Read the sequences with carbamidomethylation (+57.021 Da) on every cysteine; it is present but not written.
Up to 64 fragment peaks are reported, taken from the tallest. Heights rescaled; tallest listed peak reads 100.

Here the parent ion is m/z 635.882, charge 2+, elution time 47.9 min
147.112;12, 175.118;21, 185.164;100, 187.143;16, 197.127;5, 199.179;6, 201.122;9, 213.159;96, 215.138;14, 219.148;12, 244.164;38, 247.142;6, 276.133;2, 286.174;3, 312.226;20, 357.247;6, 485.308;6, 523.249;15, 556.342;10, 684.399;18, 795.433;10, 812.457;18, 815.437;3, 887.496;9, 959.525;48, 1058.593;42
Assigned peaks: {"147.11": "y(1)", "185.16": "a(2)", "213.16": "b(2)", "219.15": "internal VF-CO", "244.16": "y(2)", "247.14": "internal VF", "276.13": "internal FQ", "312.23": "b(3)", "357.25": "y(3)", "485.31": "y(5)", "556.34": "y(6)", "684.40": "y(7)", "795.43": "y(8)-NH3", "812.46": "y(8)", "959.53": "y(9)", "1058.59": "y(10)"}
Candidates: {"VIVFQQAGALPK": "99%"}
Modifications: none
Theoretical neutral mass: 1269.7445 Da
Matched intensity: 82%
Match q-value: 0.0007
Observed mass: 1269.749 Da

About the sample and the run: Protein cleavage by trypsin. For these measurements the instrument was Q Exactive.